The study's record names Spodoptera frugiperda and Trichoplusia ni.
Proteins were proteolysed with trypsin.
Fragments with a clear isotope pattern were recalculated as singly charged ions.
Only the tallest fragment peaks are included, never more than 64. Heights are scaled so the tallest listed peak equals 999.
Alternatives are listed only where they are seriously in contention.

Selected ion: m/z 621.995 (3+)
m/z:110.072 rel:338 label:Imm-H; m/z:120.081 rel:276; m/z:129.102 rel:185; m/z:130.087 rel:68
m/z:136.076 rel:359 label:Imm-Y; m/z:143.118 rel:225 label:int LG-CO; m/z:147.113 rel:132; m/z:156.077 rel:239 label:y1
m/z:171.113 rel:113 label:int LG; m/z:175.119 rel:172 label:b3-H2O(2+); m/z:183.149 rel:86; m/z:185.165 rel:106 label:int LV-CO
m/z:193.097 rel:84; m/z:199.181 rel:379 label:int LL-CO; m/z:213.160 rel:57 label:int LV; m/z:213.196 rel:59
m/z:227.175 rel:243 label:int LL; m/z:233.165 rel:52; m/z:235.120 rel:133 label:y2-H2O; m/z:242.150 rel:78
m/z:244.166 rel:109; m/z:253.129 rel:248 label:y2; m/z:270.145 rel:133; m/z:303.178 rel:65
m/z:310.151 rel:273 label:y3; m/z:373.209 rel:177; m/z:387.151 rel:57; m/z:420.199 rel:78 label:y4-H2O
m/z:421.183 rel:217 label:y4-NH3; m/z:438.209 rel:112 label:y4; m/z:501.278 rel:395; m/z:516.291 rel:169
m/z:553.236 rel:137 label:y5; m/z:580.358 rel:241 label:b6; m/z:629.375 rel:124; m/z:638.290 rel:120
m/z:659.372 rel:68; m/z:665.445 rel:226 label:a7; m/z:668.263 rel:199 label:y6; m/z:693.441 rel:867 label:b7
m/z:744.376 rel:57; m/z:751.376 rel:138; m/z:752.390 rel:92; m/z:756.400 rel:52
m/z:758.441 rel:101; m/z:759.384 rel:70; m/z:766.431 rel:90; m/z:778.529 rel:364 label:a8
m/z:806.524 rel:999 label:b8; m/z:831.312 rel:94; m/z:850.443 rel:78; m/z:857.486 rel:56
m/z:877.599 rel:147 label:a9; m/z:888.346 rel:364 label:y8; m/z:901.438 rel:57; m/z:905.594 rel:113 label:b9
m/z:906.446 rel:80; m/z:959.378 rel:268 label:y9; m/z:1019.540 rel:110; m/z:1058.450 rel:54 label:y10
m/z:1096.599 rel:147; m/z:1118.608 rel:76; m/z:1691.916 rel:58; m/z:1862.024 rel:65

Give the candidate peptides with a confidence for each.
RPLGVGLLVAGYDDQGPH
Estimated confidence: 99%

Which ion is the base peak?
m/z 806.524 corresponds to b8, i.e. the first 8 residues (RPLGVGLL), charge 1+.

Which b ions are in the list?
b6, b7, b8 and b9.

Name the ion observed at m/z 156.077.
Peak m/z 156.077 -> y1: the last residue (H), charge 1+.